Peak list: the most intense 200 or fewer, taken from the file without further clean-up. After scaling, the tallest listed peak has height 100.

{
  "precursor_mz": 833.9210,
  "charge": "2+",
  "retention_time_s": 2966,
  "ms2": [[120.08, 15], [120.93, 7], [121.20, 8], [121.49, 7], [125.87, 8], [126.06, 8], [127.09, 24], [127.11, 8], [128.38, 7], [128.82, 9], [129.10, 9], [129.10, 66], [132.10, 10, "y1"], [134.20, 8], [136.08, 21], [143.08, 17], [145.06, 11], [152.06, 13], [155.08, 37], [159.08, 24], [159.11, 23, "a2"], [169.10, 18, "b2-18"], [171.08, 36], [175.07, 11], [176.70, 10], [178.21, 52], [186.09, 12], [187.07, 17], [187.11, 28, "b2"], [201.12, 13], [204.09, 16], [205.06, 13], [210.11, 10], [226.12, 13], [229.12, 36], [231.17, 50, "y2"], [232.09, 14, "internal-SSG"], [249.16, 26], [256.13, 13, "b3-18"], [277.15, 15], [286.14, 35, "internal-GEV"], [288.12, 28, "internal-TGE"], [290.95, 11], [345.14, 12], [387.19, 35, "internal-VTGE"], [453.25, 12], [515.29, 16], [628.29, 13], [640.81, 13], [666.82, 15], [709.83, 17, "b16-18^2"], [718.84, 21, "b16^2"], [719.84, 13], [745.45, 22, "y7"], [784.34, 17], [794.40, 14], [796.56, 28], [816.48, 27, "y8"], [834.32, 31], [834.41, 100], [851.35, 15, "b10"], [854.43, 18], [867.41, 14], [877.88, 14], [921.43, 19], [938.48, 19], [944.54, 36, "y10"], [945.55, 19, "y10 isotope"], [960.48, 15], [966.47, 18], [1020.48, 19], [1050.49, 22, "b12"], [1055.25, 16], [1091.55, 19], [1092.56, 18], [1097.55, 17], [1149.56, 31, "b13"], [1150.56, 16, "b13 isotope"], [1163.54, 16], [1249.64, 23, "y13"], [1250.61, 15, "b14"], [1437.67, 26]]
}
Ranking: {"VSSGSGTM(+15.99)GAAKVTGEVL": "99%"}
Modified residues: oxidation on M8
Chemical formula: C68H119N19O27S
Calculated mass: 1665.8244 Da
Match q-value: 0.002
Protein match: Flotillin-1 (FLOT1, O75955)
Residues: 381-398
Species: Homo sapiens

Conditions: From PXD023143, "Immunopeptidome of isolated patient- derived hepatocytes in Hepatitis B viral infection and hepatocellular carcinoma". Source species: Homo sapiens. The sample: extract: HLA-I bound peptides (immunoprecipitation). The experiment did not involve protease digestion of the sample. Precursors were fragmented using HCD; instrument: Orbitrap Fusion Lumos.